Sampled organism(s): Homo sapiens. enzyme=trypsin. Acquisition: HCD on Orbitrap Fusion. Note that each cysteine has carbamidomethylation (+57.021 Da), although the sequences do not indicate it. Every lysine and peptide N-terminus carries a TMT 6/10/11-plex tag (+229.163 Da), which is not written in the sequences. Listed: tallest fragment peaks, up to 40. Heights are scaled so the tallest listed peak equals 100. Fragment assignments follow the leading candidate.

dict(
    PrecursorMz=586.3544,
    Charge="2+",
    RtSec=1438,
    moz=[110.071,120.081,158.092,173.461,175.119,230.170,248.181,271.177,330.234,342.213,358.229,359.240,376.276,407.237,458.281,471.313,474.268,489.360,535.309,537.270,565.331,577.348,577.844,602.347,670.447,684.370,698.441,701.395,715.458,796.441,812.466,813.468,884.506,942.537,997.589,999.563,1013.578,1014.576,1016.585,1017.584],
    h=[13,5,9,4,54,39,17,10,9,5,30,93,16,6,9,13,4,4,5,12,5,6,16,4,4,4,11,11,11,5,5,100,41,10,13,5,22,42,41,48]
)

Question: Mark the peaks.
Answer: 175.119 (y1 +R), 359.240 (y3 +AL), 474.268 (y4 +D), 701.395 (y6 +NI), 358.229 (b1 +Q), 471.313 (b2 +L), 698.441 (b4 +NI), 813.468 (b5 +D), 884.506 (b6 +A), 997.589 (b7 +L), 158.092 (y1-NH3), 271.177 (y2-NH3), 342.213 (y3-NH3), 684.370 (y6-NH3), 796.441 (b5-NH3), 330.234 (a1), 670.447 (a4), 577.348 (precursor-H2O^2), 577.844 (precursor-NH3^2), 230.170 (cleaved tag)

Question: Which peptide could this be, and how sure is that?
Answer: QLNIDALR
Confidence: 99%
Could also be: -

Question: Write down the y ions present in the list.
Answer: y1, y3, y4 and y6.